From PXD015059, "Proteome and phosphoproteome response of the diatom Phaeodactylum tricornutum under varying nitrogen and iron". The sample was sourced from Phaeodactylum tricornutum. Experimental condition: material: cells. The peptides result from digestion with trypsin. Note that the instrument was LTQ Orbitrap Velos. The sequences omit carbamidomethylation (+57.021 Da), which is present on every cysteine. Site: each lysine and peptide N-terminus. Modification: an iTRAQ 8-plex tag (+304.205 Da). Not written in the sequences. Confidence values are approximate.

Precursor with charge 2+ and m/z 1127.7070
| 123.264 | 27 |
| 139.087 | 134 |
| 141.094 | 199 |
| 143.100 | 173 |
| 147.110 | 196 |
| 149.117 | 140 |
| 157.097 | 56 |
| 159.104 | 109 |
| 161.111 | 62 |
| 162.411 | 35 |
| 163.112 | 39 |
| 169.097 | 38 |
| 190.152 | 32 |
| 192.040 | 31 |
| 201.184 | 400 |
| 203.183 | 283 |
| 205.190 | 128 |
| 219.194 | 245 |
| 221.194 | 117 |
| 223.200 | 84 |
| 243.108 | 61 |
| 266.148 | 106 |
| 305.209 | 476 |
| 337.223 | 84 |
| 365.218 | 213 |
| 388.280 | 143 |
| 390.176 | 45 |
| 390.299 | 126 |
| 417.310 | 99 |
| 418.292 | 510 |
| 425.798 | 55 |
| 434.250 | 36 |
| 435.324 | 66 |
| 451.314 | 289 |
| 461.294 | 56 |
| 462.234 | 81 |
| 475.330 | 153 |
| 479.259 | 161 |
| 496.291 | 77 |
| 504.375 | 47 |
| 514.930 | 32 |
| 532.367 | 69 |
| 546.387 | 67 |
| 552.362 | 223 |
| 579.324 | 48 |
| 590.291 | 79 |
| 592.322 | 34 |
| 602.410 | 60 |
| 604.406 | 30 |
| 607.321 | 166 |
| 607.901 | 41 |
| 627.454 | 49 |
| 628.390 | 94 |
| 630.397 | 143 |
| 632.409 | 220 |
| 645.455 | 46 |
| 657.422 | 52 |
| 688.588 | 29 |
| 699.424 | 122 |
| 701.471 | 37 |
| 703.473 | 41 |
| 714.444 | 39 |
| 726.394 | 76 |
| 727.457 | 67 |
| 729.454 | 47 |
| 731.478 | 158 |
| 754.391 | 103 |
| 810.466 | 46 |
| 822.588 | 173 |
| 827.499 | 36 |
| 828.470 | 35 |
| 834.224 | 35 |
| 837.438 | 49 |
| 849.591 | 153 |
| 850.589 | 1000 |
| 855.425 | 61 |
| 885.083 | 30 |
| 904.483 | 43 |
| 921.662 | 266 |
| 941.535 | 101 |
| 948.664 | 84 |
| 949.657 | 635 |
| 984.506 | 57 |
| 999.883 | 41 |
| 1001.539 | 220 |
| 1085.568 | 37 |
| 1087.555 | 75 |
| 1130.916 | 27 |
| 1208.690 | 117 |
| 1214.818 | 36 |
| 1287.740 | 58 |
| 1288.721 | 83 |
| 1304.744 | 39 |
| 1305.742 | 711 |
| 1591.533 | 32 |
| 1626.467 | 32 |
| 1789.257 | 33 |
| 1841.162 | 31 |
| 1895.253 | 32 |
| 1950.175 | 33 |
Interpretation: LKVPPAVNQFTK [0.99]
Mods: only the fixed ones | Chemical formula: C84[13C]21H176N25[15N]3O25 | Theoretical neutral mass: 2253.3977 Da | Precursor error: +0.8 ppm | Bond coverage: 10 of 11 | From protein: 60S ribosomal protein L7a (PHATRDRAFT_23079, B7GA10) | Residues whose order the peaks leave open: P5-A6
Identified fragments:
m/z 266.15: internal PPA
m/z 305.21: whole tag
m/z 365.22: internal VPPA
m/z 390.18: internal NQF
m/z 390.30: a1
m/z 418.29: b1
m/z 451.31: y1
m/z 479.26: internal PPAVN
m/z 552.36: y2
m/z 607.90: b6^2
m/z 699.42: y3
m/z 714.44: b8^2
m/z 810.47: y4-NH3
m/z 822.59: a2
m/z 827.50: y4
m/z 850.59: b2
m/z 921.66: a3
m/z 941.54: y5
m/z 949.66: b3
m/z 1208.69: y8
m/z 1214.82: b6
m/z 1287.74: y9-H2O
m/z 1288.72: y9-NH3
m/z 1305.74: y9